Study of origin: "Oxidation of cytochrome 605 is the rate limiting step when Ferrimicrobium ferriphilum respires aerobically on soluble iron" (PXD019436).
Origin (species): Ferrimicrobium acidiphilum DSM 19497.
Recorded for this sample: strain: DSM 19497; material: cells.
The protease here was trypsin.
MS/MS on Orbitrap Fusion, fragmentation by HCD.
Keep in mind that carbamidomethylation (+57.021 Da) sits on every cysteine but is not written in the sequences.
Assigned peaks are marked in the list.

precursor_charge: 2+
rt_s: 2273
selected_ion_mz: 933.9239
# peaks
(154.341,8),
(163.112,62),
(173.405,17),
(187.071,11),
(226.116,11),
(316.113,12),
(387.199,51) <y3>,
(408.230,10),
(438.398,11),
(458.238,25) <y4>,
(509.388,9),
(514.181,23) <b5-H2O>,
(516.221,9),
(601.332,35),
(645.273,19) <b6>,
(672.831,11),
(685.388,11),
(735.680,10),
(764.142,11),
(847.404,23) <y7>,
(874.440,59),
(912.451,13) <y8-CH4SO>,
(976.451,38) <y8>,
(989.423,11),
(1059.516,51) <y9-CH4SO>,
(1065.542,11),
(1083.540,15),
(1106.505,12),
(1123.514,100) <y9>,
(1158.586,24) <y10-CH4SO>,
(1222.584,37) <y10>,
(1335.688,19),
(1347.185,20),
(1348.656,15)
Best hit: ESGEELVFEEM[Oxidation]LAPDR - 0.90
Calculated mass: 1865.8353 Da
Error: -1.1 ppm
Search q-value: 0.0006
Observed mass: 1865.833 Da
Stretches of unproven order: E1-L6, E10-L12, P14-R16